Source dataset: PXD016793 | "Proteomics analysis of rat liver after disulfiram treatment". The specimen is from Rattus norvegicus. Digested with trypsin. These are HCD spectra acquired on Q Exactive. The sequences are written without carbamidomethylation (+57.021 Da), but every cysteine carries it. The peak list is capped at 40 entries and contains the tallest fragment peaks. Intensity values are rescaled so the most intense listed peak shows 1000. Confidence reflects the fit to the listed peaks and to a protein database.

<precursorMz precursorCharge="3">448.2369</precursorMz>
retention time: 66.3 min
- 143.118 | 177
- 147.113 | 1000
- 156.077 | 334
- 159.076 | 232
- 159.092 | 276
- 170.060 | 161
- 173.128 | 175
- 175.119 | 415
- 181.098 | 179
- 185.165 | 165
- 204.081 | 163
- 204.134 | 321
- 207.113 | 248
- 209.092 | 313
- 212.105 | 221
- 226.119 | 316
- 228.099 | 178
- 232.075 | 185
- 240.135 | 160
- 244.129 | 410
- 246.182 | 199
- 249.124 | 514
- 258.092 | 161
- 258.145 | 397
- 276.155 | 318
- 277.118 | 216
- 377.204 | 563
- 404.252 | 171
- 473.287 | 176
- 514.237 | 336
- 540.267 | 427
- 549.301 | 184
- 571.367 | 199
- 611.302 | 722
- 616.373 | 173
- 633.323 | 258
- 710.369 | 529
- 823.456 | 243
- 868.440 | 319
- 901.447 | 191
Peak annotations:
147.113	y1
244.129	DK internal
249.124	a2
258.145	y2-H2O
276.155	y2
277.118	b2
377.204	y3
540.267	y4
611.302	y5
633.323	b5
710.369	y6
823.456	y7
Best hit: FEDKIVAYTEK
Probability: 99%
Chemical formula: C62H95N13O20
Matched intensity: 47%
Bonds covered: 8 of 10
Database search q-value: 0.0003
Protein: Protein disulfide-isomerase A3 (Pdia3, P11598)
Position in protein: 215-225
Organism: Rattus norvegicus